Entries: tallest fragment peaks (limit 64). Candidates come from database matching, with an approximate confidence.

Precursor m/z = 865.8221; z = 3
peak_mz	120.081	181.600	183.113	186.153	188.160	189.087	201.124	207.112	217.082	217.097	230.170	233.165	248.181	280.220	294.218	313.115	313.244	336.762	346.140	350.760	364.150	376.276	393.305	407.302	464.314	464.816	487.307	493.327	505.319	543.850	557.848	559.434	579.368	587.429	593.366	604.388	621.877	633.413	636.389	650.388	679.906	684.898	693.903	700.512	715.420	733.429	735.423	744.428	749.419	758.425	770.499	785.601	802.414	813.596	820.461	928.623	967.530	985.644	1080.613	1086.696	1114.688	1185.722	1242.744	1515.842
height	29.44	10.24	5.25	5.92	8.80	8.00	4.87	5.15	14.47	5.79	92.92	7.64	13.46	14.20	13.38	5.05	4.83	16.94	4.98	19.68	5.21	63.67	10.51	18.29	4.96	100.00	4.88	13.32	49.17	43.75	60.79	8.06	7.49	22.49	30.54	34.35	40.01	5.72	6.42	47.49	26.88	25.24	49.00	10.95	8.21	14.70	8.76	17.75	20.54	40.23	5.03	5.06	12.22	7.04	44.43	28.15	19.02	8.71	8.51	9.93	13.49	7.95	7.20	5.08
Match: [+229.1629]-K[+229.1629]LLDGEAGGSELFSEVEK[+229.1629]
How sure: 0.99
Modified residues: a TMT 6/10/11-plex tag on the N-terminus, a TMT 6/10/11-plex tag on K1 and a TMT 6/10/11-plex tag on K18
Elemental formula: C107[13C]12H194N23[15N]3O37
Precursor mass error: +1.3 ppm
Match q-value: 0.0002
Observed mass: 2594.444 Da
Order not fixed by the main ion series: none
Peak annotations: immonium F = 120.081, int SE-CO = 189.087, int SE = 217.082, tag ion = 230.170, b(1)(2+) = 294.218, int FSE-H2O = 346.140, b(2)(2+) = 350.760, int FSE = 364.150, y(1) = 376.276, b(3)(2+) = 407.302, b(4)(2+) = 464.816, y(2)-H2O = 487.307, b(5)(2+) = 493.327, y(2) = 505.319, b(6)(2+) = 557.848, a(1) = 559.434, b(1) = 587.429, b(7)(2+) = 593.366, y(3) = 604.388, b(8)(2+) = 621.877, b(9)(2+) = 650.388, b(10)-H2O(2+) = 684.898, b(10)(2+) = 693.903, b(2) = 700.512, y(4)-H2O = 715.420, y(4) = 733.429, b(11)-H2O(2+) = 749.419, b(11)(2+) = 758.425, a(3) = 785.601, b(3) = 813.596, y(5) = 820.461, b(4) = 928.623, y(6) = 967.530, b(5) = 985.644, y(7) = 1080.613, a(6) = 1086.696, b(6) = 1114.688, b(7) = 1185.722, b(8) = 1242.744, b(11) = 1515.842

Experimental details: Species of origin: Rattus norvegicus. The enzyme used for digestion was trypsin. The instrument was Orbitrap Fusion, and the fragmentation method was HCD.